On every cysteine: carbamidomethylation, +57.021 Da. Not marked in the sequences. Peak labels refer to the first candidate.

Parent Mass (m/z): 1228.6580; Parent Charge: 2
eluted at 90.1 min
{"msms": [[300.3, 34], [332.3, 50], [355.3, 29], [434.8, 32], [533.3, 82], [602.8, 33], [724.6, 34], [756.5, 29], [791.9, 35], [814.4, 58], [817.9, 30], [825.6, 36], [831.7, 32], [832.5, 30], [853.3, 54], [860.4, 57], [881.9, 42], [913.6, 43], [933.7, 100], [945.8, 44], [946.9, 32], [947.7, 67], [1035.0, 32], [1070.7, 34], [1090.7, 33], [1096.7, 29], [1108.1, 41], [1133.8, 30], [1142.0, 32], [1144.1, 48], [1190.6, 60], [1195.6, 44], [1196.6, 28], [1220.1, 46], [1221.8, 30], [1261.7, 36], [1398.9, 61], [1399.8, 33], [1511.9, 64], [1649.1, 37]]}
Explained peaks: [(533.3, "y5"), (947.7, "y9"), (1133.8, "y11"), (1261.7, "y12"), (1398.9, "y13"), (1511.9, "y14"), (756.5, "y14^2"), (933.7, "y18^2"), (1108.1, "y21^2"), (945.8, "b10"), (1195.6, "b12"), (814.4, "b9-H2O"), (1220.1, "p-H2O^2"), (946.9, "b10+i"), (1196.6, "b12+i"), (1399.8, "y13+i")]
Peptide matches:
  GLAYADGAILLHQADTTLVSLDAK - probable, 90%
Molecular formula: C109H178N28O36
Monoisotopic mass: 2455.2959 Da
Matched intensity: 47%
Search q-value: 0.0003
Measured neutral mass: 2455.301 Da

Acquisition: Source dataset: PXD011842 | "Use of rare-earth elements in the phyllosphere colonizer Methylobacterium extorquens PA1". Source species: Methylorubrum extorquens PA1. Sample details: strain: PA1; material: bacterial cells. Protease: trypsin. Acquired on Orbitrap Fusion with HCD. Fragment m/z values are accurate only to about 0.5.